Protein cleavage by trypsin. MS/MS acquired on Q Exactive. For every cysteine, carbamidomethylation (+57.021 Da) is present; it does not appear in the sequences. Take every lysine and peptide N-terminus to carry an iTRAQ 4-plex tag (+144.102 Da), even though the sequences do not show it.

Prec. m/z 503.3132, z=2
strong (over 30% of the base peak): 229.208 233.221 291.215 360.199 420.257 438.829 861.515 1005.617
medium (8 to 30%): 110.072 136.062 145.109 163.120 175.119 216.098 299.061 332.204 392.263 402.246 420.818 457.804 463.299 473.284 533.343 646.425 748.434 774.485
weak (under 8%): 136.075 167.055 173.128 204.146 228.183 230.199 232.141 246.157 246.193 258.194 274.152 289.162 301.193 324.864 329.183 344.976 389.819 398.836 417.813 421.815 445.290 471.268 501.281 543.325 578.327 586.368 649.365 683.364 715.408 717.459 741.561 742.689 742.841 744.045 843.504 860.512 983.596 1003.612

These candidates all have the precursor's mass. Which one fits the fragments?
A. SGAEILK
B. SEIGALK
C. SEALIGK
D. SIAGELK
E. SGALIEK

Answer: E, SGALIEK. Count of matched b and y ions: 8 for A, 4 for B, 4 for C, 6 for D and 12 for E.

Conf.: almost certain, 99%
Peak assignments: 1005.617 (parent), 291.215 (y1), 360.199 (b3), 420.257 (y2), 473.284 (b4), 145.109 (whole tag), 533.343 (y3), 402.246 (y2-18), 774.485 (y6), 332.204 (a3), 646.425 (y4), 586.368 (b5), 445.290 (a4), 204.146 (a1), 232.141 (b1), 715.408 (b6), 717.459 (y5), 289.162 (b2)